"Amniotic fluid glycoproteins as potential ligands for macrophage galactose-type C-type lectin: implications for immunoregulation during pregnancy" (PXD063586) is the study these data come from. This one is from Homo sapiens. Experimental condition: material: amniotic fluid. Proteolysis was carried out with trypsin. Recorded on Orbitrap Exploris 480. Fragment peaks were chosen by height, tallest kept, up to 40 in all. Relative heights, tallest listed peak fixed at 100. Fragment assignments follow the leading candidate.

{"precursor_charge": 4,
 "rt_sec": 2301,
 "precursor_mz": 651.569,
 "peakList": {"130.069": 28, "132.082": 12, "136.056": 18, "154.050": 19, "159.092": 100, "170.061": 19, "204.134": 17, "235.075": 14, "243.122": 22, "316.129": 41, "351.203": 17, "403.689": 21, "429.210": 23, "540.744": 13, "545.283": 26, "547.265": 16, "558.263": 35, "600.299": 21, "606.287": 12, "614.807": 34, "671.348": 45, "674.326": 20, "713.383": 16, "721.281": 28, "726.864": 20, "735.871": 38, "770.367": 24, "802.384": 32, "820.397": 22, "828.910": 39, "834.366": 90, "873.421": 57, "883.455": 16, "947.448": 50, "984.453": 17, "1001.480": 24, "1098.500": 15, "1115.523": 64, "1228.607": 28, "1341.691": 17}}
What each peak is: 204.134 [y2+ +GK]; 351.203 [y3+ +F]; 545.283 [y4+ +H[+57.0215]]; 674.326 [y5+ +E]; 802.384 [y6+ +Q]; 873.421 [y7+ +A]; 1001.480 [y8+ +Q]; 1115.523 [y9+ +N]; 558.263 [y9++]; 1228.607 [y10+ +L]; 614.807 [y10++]; 1341.691 [y11+ +L]; 671.348 [y11++]; 735.871 [y12++ +E]; 828.910 [y13++ +W]; 235.075 [b2+ +SM[+15.9949]]; 721.281 [b7+]; 834.366 [b8+ +L]; 947.448 [b9+ +I]; 984.453 [y8-NH3+]; 1098.500 [y9-NH3+]; 726.864 [y12-H2O++]; 820.397 [y13-NH3++]; 770.367 [b8-CH4SO+]; 883.455 [b9-CH4SO+]; 316.129 [internal WE]; 429.210 [internal IWE]; 159.092 [W immonium]
Peptide: SM[+15.9949]GGKEDLIWELLNQAQEH[+57.0215]FGK [probable, 85%]
Elemental formula: C114H175N31O37S
Bonds covered: 15 of 21
Stretches of unproven order: S1-M2, G3-D7, G21-K22